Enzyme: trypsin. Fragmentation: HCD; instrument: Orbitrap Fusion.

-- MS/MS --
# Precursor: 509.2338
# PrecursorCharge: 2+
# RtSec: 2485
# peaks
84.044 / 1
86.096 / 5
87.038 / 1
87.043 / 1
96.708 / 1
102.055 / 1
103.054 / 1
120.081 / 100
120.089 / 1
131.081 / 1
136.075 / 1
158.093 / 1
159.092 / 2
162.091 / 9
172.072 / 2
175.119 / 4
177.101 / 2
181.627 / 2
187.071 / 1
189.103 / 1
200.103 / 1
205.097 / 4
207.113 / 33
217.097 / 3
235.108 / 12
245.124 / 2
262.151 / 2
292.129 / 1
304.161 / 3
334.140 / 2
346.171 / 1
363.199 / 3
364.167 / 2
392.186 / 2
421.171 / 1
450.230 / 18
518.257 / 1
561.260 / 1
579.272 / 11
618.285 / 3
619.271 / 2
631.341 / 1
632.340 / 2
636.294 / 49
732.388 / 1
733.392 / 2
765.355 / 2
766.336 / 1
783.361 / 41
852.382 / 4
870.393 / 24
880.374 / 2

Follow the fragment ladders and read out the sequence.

The 2+ precursor at m/z 509.2338 corresponds to a neutral mass of 1016.453 Da.

Series: y; read from: C-terminus; start: water plus a proton (19.018):
y1 175.119: +156.101 = R
y2 262.151: +87.032 = S
y3 363.199: +101.048 = T
y4 450.230: +87.031 = S
y5 579.272: +129.042 = E
y6 636.294: +57.022 = G
y7 783.361: +147.067 = F
y8 870.393: +87.032 = S
What is left from the last y ion to MH+: 147.07 = F

Peptide: FSFGESTSR | calculated mass: 1016.456 Da.

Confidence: 0.99
Fragment ions: 120.081 = immonium F, 636.294 = y6, 783.361 = y7, 207.113 = a2, 870.393 = y8, 450.230 = y4, 235.108 = b2, 579.272 = y5, 175.119 = y1, 205.097 = internal FG, 852.382 = y8-H2O, 618.285 = y6-H2O, 217.097 = b2-H2O, 363.199 = y3, 245.124 = y2-NH3, 262.151 = y2, 765.355 = y7-H2O, 392.186 = y7²⁺, 364.167 = b3-H2O, 177.101 = internal FG-CO, 334.140 = internal FGE, 619.271 = y6-NH3, 766.336 = y7-NH3, 102.055 = immonium E, 561.260 = y5-H2O, 158.093 = y1-NH3, 187.071 = internal GE, 292.129 = internal SFG, 346.171 = y3-NH3, 84.044 = immonium E-H2O, 421.171 = internal SFGE